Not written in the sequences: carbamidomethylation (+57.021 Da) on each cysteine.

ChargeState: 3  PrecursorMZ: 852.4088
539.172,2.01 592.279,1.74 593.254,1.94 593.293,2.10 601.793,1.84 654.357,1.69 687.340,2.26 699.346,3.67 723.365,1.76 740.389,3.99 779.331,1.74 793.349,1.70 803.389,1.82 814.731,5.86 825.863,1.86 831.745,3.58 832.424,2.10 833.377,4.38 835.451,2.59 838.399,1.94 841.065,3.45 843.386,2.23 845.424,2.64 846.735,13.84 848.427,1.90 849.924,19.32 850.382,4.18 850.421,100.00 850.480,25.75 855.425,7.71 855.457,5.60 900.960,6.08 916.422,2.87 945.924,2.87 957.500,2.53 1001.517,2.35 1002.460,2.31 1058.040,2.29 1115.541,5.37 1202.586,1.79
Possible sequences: no confident match

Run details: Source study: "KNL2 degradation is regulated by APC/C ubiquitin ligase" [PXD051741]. Sample: Arabidopsis thaliana. The sample: extract: IgG bead affinity purification, in-gel tryptic digest. Digestion enzyme: trypsin. MS/MS acquired on maXis.